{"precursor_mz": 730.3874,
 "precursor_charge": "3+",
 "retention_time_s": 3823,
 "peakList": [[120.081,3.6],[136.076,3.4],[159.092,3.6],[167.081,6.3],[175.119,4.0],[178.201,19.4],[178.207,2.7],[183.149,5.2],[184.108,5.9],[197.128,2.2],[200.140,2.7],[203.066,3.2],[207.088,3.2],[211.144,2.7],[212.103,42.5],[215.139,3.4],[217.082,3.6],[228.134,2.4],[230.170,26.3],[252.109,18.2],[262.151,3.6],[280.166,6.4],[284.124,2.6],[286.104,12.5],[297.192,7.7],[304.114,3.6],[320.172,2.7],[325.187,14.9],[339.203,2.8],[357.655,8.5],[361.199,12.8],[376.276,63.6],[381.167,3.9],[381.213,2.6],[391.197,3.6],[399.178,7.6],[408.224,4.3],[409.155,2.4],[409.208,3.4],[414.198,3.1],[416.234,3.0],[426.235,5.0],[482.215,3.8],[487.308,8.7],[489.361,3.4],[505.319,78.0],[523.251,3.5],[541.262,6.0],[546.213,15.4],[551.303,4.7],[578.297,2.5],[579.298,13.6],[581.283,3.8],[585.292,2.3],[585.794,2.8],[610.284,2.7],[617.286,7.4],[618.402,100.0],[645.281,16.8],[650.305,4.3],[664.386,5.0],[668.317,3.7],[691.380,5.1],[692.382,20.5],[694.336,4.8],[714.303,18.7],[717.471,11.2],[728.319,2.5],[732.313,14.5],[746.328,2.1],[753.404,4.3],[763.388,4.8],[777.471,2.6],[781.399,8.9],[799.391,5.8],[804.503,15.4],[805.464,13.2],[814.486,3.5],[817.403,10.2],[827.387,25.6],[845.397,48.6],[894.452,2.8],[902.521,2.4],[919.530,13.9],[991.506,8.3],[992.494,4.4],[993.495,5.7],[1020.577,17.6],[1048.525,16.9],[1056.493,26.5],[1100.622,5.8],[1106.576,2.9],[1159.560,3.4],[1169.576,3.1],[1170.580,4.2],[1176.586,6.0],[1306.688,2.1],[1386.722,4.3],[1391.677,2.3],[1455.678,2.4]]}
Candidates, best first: {"HNFM[Oxidation]VSLPNITDSVIEK[TMT6plex]": 0.99}
Mods: oxidation on M4 and a TMT 6/10/11-plex tag on K17
Formula: C94[13C]4H158N23[15N]O30S
Theoretical neutral mass: 2188.1401 Da
Bond coverage: 14 of 16
Protein match: Interferon-inducible GTPase 1 (Iigp1, Q9QZ85)
Peaks accounted for:
ion	m/z
y(1)	376.276
y(2)	505.319
y(3)	618.402
y(4)	717.471
y(5)	804.503
y(6)	919.530
y(7)	1020.577
b(2)	252.109
b(3)	399.178
b(4)	546.213
b(5)	645.281
b(6)	732.313
b(7)	845.397
b(9)	1056.493
b(10)	1169.576
b(10)++	585.292
y(2)-H2O	487.308
b(3)-H2O	381.167
b(4)-CH4SO	482.215
b(5)-CH4SO	581.283
b(6)-CH4SO	668.317
b(6)-H2O	714.303
b(6)-H2O++	357.655
b(7)-CH4SO	781.399
b(7)-H2O	827.387
b(7)-H2O++	414.198
b(9)-CH4SO	992.494
a(5)	617.286
a(7)	817.403
internal LP-CO	183.149
internal PN-CO	184.108
internal IT-H2O	197.128
internal NI-CO	200.140
internal DS	203.066
internal LP	211.144
internal PN	212.103
internal IT	215.139
internal TD	217.082
internal NI	228.134
internal TDS-H2O	286.104
internal TDS	304.114
internal LPN	325.187
internal NFM[Oxidation]	409.155
internal PNIT	426.235
internal PNITD	541.262
imm(F)	120.081
whole tag	230.170
b(10)++ 13C	585.794
b(10) 13C	1170.580

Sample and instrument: The sample material stems from Mus musculus. Proteins were proteolysed with trypsin. Setup: Orbitrap Fusion Lumos, HCD.